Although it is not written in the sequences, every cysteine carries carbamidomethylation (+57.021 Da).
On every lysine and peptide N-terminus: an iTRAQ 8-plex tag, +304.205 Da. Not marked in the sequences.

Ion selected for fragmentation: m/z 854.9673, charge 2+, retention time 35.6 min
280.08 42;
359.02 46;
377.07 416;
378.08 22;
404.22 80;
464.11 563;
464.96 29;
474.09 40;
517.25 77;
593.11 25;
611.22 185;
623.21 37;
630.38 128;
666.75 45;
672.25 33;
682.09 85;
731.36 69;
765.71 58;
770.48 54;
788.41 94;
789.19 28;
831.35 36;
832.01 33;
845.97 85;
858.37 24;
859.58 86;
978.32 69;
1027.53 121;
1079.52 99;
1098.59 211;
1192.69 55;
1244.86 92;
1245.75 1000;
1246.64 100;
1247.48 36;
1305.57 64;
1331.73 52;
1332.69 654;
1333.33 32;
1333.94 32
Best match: VIITGAPAAFSPTC
Assignment confidence: 99%
Close rivals: none close
Formula: C70[13C]7H125N18[15N]O22S
Monoisotopic mass: 1707.9172 Da
Mass error: +1.6 ppm
Matched intensity: 88%
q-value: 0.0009
Protein's organism: Saccharomyces cerevisiae
Termini: one end was not made by the enzyme
Residues whose order the peaks leave open: P7-A8, T13-C14
Peaks accounted for:
m/z 280.08: y2
m/z 359.02: y3-H2O
m/z 377.07: y3
m/z 378.08: y3 13C
m/z 404.22: b1
m/z 464.11: y4
m/z 464.96: y4 13C
m/z 517.25: b2
m/z 593.11: y5-H2O
m/z 611.22: y5
m/z 630.38: b3
m/z 682.09: y6
m/z 731.36: b4
m/z 770.48: b5-H2O
m/z 788.41: b5
m/z 831.35: a6
m/z 845.97: parent-H2O^2+
m/z 859.58: b6
m/z 978.32: y10
m/z 1027.53: b8
m/z 1079.52: y11
m/z 1098.59: b9
m/z 1245.75: b10
m/z 1246.64: b10 13C
m/z 1305.57: y13
m/z 1332.69: b11

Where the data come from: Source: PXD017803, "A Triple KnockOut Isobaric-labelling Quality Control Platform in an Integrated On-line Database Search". The analysed material came from Saccharomyces cerevisiae. The peptides result from digestion with trypsin. The fragments were produced by CID. Expect fragment mass errors of up to 0.5 m/z.